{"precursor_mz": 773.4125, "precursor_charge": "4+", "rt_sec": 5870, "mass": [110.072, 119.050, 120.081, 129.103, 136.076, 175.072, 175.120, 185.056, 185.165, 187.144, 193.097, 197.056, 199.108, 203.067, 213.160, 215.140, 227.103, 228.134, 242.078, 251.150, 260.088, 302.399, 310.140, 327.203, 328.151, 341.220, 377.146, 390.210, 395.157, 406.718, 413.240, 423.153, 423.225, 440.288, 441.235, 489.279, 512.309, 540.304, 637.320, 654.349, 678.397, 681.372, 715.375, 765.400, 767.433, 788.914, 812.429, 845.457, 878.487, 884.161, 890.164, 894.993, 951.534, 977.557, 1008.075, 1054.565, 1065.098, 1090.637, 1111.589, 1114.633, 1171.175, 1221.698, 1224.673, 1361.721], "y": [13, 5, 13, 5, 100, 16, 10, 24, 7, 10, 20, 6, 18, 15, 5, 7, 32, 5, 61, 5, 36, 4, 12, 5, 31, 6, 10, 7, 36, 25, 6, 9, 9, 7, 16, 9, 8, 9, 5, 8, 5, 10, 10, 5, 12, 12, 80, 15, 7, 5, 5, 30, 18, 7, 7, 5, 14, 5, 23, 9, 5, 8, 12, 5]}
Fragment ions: 175.120 = y1, 390.210 = y3, 489.279 = y4, 715.375 = y6, 812.429 = y7, 406.718 = y7^2, 1054.565 = y8, 1111.589 = y9, 1224.673 = y10, 1361.721 = y11, 681.372 = y11^2, 788.914 = y13^2, 845.457 = y14^2, 894.993 = y15^2, 951.534 = y16^2, 1008.075 = y17^2, 1065.098 = y18^2, 1114.633 = y19^2, 1171.175 = y20^2, 1221.698 = y21^2, 890.164 = y23^3, 203.067 = b2, 260.088 = b3, 423.153 = b4, 185.056 = b2-H2O, 242.078 = b3-H2O, 175.072 = a2, 395.157 = a4, 185.165 = int LV-CO, 187.144 = int TL-CO, 199.108 = int PE-CO, 213.160 = int LV, 215.140 = int TL, 227.103 = int PE, 228.134 = int NL, 251.150 = int HL, 310.140 = int PET-H2O, 327.203 = int LVN, 328.151 = int PET, 341.220 = int NLI, 423.225 = int PPEV, 440.288 = int LVNL, 441.235 = int PETL, 540.304 = int PETLV, 654.349 = int PETLVN, 110.072 = immonium H, 136.076 = immonium Y
First choice: DSGYPETLVNLIVLSQHLGK[GG]PPEVTNR (very high)
Calculated mass: 3089.6146 Da | Bond coverage: 21 of 26 | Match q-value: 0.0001 | From protein: Coatomer subunit epsilon (COPE, O14579) | Organism: Homo sapiens | Residues the ladder does not order: D1-S2, P5-E6, S15-Q16, P22-E23, T25-N26

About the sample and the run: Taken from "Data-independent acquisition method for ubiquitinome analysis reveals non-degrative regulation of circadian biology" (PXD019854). organism=Homo sapiens. Experimental condition: strain: U2OS; material: cells; treatment: MG132 (proteasome inhibitor); dose: 10 µM; time: 4 h; medium: DMEM with 10% fetal bovine serum; extract: diGly (K-ε-GG) antibody enrichment; fraction: pool P2. Digestion: trypsin. The peptide ions were fragmented by HCD; the mass spectrometer was Q Exactive.